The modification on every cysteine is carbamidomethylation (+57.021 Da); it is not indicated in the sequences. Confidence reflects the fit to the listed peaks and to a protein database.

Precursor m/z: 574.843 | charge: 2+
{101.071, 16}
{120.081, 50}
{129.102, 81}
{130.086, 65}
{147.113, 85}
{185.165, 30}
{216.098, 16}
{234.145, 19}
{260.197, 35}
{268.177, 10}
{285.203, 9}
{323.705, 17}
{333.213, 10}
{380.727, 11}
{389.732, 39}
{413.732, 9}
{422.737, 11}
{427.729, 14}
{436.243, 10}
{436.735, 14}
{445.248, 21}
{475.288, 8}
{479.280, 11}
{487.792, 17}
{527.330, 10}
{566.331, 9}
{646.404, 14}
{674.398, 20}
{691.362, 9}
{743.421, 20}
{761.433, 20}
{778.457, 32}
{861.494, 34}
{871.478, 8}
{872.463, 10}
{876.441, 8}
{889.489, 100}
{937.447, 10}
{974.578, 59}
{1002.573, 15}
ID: KRELFSQIK (prob. 99%)
Mods: none; Formula: C52H89N15O14; Calculated mass: 1147.6713 Da; Explained intensity: 75%; Cleavages seen: 6 of 8; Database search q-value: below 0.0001; Source protein: Thiol S-methyltransferase TMT1B (Tmt1b, Q9DD20); Residues: 55-63
Identified fragments:
147.113,y1
260.197,y2
475.288,y4
285.203,b2
527.330,b4
674.398,b5
761.433,b6
889.489,b7
445.248,b7 2+
1002.573,b8
129.102,y1-H2O
130.086,y1-NH3
268.177,b2-NH3
743.421,b6-H2O
871.478,b7-H2O
872.463,b7-NH3
436.243,b7-H2O 2+
436.735,b7-NH3 2+
646.404,a5
861.494,a7
974.578,a8
566.331,parent-NH3 2+
216.098,int(SQ)
101.071,Q immonium
120.081,F immonium

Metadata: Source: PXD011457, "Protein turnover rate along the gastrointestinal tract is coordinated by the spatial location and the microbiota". The sample under study is from Mus musculus. Recorded for this sample: fraction: SAX fraction pH 11. Proteins were subjected to digestion with trypsin. Peptide fragmentation: HCD.